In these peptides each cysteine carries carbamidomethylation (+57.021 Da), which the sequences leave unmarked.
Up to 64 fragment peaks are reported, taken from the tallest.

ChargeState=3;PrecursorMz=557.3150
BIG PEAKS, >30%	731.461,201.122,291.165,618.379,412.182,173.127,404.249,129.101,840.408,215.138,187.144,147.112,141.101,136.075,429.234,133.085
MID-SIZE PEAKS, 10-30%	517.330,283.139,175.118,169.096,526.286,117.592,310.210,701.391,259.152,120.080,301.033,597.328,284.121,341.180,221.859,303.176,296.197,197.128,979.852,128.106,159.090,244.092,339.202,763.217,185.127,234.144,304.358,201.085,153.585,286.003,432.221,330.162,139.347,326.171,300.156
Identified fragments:
- y1, 147.112
- y2, 234.144
- y3, 291.165
- y4, 404.249
- y5, 517.330
- y6, 618.379
- y7, 731.461
- b2, 201.122
- b4, 429.234
- b5, 526.286
- b6, 597.328
- b8, 840.408
- y1-18, 129.101
- b3-18, 296.197
- a2, 173.127
- int(PA-28), 141.101
- int(PA), 169.096
- int(TL-28), 187.144
- int(TL-18), 197.128
- int(TL), 215.138
- int(NE), 244.092
- int(PAN), 283.139
- int(DPA), 284.121
- int(LDP), 326.171
- int(TLD), 330.162
- int(PANE), 412.182
Leading candidate: VTLDPANEVLTLIGSK [near certain, 99%]
Theoretical neutral mass: 1668.9298 Da
Precursor mass error: -4.0 ppm
Cleavages seen: 12 of 15
Protein match: Aminotransferase (dapL, A0A0K2G7A0)
Taxon: Nitrospira moscoviensis
Observed mass: 1668.923 Da

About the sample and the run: The sample was obtained from Nitrospira moscoviensis. Enzyme used for proteolysis: trypsin. Instrument = Q Exactive.